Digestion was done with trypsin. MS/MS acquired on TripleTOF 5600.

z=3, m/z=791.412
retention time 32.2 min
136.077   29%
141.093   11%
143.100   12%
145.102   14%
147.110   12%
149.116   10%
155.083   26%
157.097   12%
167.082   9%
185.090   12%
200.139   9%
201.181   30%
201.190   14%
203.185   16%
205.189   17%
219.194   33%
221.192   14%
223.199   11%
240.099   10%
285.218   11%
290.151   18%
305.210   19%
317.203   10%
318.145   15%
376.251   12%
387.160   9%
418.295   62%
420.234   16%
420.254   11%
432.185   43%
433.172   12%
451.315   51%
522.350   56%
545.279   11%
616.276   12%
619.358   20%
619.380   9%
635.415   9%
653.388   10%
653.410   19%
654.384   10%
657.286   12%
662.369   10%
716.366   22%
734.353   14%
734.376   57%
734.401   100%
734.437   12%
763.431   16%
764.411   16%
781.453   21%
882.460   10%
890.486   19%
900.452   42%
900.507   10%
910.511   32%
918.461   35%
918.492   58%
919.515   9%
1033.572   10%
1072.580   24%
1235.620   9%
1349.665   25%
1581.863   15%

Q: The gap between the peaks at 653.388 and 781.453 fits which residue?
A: Observed 128.065, residue mass 128.059, matched to glutamine (Q).

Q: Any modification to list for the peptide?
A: Yes, the peptide bears an iTRAQ 8-plex tag on the N-terminus and an iTRAQ 8-plex tag on K16.

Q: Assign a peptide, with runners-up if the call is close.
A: (itraq8)-ISNDPSPGYNIEQMAK(itraq8)
Chance of being right: 99%

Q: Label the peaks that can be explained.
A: y1 +K(itraq8) 451.32, y2 +A 522.35, y3 +M 653.39, y4 +Q 781.45, y5 +E 910.51, b1 +(itraq8)-I 418.30, b3 +SN 619.38, b4 +D 734.40, b6 +PS 918.49, b9 +PGY 1235.62, b10 +N 1349.67, a6 890.49, int(PGY) 318.15, int(PGYN) 432.19, int(PSPGYN) 616.28, Y immonium 136.08, tag ion 305.21

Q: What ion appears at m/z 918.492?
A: The peak at m/z 918.492 belongs to b6, i.e. the first 6 residues (ISNDPS), charge 1+.